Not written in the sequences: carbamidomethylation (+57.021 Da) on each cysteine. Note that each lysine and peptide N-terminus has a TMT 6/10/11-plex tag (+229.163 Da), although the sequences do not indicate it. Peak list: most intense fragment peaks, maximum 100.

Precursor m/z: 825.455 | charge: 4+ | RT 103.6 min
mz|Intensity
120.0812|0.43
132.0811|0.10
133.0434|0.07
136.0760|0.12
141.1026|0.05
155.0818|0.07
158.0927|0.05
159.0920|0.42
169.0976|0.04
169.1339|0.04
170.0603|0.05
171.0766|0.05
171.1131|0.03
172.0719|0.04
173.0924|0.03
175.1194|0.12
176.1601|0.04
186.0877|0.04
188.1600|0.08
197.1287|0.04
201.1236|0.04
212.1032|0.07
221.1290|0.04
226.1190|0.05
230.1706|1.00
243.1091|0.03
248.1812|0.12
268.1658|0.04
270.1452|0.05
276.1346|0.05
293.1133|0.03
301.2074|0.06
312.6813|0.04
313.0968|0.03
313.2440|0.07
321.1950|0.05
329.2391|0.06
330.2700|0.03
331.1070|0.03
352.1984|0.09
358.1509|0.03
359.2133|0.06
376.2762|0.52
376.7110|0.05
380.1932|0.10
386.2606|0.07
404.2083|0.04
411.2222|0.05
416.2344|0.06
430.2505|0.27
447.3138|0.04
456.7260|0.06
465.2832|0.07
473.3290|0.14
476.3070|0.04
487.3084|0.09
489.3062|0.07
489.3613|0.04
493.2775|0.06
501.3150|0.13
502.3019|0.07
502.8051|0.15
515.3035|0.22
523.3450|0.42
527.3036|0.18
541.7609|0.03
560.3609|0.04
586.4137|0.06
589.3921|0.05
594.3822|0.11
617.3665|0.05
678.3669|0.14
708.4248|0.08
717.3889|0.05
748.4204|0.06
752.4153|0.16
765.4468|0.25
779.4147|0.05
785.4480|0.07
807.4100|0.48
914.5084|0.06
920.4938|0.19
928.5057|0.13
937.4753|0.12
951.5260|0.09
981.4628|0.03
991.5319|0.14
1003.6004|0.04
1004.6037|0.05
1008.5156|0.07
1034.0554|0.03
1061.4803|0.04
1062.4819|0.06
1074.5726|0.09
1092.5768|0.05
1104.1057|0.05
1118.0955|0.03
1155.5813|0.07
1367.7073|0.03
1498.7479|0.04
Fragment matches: 376.2762: y1 +K, 523.3450: y2 +F, 594.3822: y3 +A, 708.4248: y4 +N, 765.4468: y5 +G, 951.5260: y6 +W, 1104.1057: y16++, 359.2133: b1 +E, 416.2344: b2 +G, 515.3035: b3 +V, 678.3669: b4 +Y, 807.4100: b5 +E, 920.4938: b6 +L, 991.5319: b7 +A, 1092.5768: b8 +T, 1367.7073: b10 +FQ, 1498.7479: b11 +M, 928.5057: b12++ +K, 1034.0554: b15++ +PGG, 1118.0955: b17++ +PA, 748.4204: y5-NH3, 1074.5726: b8-H2O, 487.3084: a3, 779.4147: a5, 141.1026: internal-PA-CO, 155.0818: internal-PG, 158.0927: internal-NA-CO, 169.0976: internal-PA, 172.0719: internal-GN, 173.0924: internal-AT, 186.0877: internal-NA, 212.1032: internal-PGG, 226.1190: internal-GPA, 243.1091: internal-GNA, 276.1346: internal-FQ, 293.1133: internal-YE, 358.1509: internal-WGN, 380.1932: internal-PGGPA, 489.3062: internal-MK, 493.2775: internal-PGGPAL, 617.3665: internal-QMK, 120.0812: immonium F, 136.0760: immonium Y, 159.0920: immonium W, 230.1706: cleaved tag
Best candidate: EGVYELATFQMKPGGPALWGNAFK
Confidence in the match: high, 99%
Molecular formula: C146[13C]12H239N32[15N]3O39S
Calculated mass: 3297.7829 Da
Share of listed intensity explained: 63%
Backbone bonds with an ion: 19 of 23
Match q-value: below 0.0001
From protein: Protein NipSnap homolog 3B (Nipsnap3b, Q9CQE1)
Organism: Mus musculus
Precursor neutral mass: 3297.791 Da

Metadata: The sample was obtained from Mus musculus. Digestion enzyme: trypsin. The measurements were made on Q Exactive HF.